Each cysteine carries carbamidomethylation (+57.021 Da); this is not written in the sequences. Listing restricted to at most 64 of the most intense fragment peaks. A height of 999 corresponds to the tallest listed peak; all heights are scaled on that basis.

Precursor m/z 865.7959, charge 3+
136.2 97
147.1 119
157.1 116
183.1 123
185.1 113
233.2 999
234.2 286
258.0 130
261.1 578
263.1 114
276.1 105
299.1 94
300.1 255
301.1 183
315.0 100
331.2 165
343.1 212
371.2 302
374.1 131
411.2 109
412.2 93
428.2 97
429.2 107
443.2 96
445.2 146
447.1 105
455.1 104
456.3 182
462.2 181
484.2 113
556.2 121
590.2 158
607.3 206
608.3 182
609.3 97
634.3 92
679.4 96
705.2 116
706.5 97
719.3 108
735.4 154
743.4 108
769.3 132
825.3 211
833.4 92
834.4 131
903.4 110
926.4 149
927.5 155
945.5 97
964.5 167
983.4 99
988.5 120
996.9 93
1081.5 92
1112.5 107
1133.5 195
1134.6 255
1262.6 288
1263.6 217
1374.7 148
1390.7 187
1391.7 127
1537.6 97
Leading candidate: FILADAIADQFQEGLVEKFEALK
Confidence: 0.98
Mods: none
Formula: C121H187N27O36
Theoretical neutral mass: 2594.3632 Da
Precursor error: +1.0 ppm
Share of listed intensity explained: 43%
Bond coverage: 14 of 22
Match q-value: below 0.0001
Protein: Aldehyde dehydrogenase (Tery_1926, Q113Z3)
Protein positions: 268-290
Taxon: Trichodesmium erythraeum
Neutral mass: 2594.366 Da
Order taken from the database: F1-I2, A8-D9, E13-E17, F19-E20, A21-L22
Explained peaks:
136.2 97 ?
147.1 119 y1+
157.1 116 ?
183.1 123 ?
185.1 113 ?
233.2 999 a2+
234.2 286 ?
258.0 130 ?
261.1 578 b2+
263.1 114 ?
276.1 105 ?
299.1 94 ?
300.1 255 ?
301.1 183 ?
315.0 100 ?
331.2 165 y3+
343.1 212 ?
371.2 302 ?
374.1 131 b3+
411.2 109 ?
412.2 93 ?
428.2 97 ?
429.2 107 ?
443.2 96 ?
445.2 146 b4+
447.1 105 ?
455.1 104 ?
456.3 182 ?
462.2 181 ?
484.2 113 ?
556.2 121 y14+++
590.2 158 y5-NH3+
607.3 206 y5+
608.3 182 ?
609.3 97 ?
634.3 92 ?
679.4 96 y18+++
705.2 116 ?
706.5 97 ?
719.3 108 ?
735.4 154 y6+
743.4 108 ?
769.3 132 y13++
825.3 211 ?
833.4 92 y14++
834.4 131 ?
903.4 110 ?
926.4 149 y16++
927.5 155 ?
945.5 97 ?
964.5 167 ?
983.4 99 y17++
988.5 120 ?
996.9 93 ?
1081.5 92 ?
1112.5 107 ?
1133.5 195 y10+ or b20++
1134.6 255 ?
1262.6 288 y11+
1263.6 217 y11+ M+1
1374.7 148 ?
1390.7 187 y12+
1391.7 127 y12+ M+1
1537.6 97 y13+

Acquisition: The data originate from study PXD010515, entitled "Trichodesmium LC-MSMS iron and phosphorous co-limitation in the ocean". The sample was taken from Trichodesmium erythraeum IMS101. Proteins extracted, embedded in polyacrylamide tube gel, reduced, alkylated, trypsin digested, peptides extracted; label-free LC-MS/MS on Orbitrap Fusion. The sample: strain: IMS101. Enzyme: trypsin. The data come from Orbitrap Fusion. Low-resolution MS/MS; allow 0.5 m/z on fragment masses.